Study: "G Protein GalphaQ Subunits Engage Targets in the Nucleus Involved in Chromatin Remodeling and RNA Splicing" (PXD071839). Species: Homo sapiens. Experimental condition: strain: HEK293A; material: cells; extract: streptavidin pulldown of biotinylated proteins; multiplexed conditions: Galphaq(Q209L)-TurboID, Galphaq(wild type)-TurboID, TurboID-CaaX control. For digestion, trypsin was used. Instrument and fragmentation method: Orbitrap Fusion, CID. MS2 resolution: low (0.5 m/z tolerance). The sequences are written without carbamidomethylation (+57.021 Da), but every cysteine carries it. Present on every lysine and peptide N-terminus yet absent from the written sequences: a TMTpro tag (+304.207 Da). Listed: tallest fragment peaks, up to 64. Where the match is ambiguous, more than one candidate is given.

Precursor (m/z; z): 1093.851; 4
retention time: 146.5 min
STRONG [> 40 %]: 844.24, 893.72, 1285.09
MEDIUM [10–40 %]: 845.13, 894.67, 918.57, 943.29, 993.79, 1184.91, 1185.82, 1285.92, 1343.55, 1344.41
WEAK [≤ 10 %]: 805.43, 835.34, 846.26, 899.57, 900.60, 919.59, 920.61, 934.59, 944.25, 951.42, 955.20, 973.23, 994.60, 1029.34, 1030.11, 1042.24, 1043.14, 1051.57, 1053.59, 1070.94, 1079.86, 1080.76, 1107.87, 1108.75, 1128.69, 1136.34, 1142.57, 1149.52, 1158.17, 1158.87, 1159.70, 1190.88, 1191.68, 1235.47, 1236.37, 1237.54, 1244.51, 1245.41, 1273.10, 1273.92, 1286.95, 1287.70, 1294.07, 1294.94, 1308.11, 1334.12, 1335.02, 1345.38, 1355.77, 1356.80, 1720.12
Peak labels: 934.59 y_5, 844.24 y_12++, 893.72 y_13++ +V, 943.29 y_14++ +V, 993.79 y_15++ +T, 1136.34 y_18++ +LTA, 805.43 b_6, 918.57 b_7 +I, 1128.69 b_9 +PI, 1158.87 b_20++, 1343.55 b_24++, 1285.09 b_23-H2O++, 919.59 b_7 isotope
Proposed peptide: VGSAADIPIN(deam)ISETDLSLLTATVVPPSGREEPCLLK (very weak, 30%); alternatively VGSAADIPINISETDLSLLTATVVPPSGREEPCLLK selected as M+1 (very weak, 5%)
Precursor neutral mass: 4371.375 Da